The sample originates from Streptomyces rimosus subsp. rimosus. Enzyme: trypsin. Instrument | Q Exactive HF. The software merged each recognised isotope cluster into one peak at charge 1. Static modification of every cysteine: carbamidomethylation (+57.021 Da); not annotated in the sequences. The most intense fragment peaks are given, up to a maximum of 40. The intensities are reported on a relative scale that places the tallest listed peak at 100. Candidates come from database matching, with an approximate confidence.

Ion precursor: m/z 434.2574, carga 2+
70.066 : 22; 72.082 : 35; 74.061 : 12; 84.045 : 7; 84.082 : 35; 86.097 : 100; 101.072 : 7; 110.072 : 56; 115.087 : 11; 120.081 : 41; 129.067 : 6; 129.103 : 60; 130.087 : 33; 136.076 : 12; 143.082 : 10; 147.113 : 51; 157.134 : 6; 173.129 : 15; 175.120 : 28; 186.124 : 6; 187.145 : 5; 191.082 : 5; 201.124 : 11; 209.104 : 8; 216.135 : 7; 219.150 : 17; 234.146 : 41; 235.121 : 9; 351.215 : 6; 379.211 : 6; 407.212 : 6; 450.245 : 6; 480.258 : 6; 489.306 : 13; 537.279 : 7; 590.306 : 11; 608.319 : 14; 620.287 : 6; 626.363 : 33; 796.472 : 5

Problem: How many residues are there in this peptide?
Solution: It contains 9 residues.

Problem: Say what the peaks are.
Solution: y1 = 147.113; y5 = 489.306; y6 = 626.363; y8 = 796.472; b2 = 129.067; b4 = 379.211; b5 = 450.245; b6 = 537.279; b7 = 608.319; y1-18 = 129.103; y1-17 = 130.087; y4-17(2+) = 201.124; b7-18 = 590.306; a2 = 101.072; a4 = 351.215; int. HA = 209.104; imm(K-17) = 84.082; imm(L/I) = 86.097; imm(H) = 110.072

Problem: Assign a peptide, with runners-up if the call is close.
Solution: AGLHASAIK
ID confidence: 0.99

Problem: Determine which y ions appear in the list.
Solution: y1, y5, y6 and y8.

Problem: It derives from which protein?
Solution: Citramalate synthase (leuA2, A0ABY3YXQ7), residues 309 to 317.

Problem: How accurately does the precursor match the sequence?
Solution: Calculated m/z: 434.2560; error: +3.3 ppm.

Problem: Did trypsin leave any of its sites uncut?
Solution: It has none.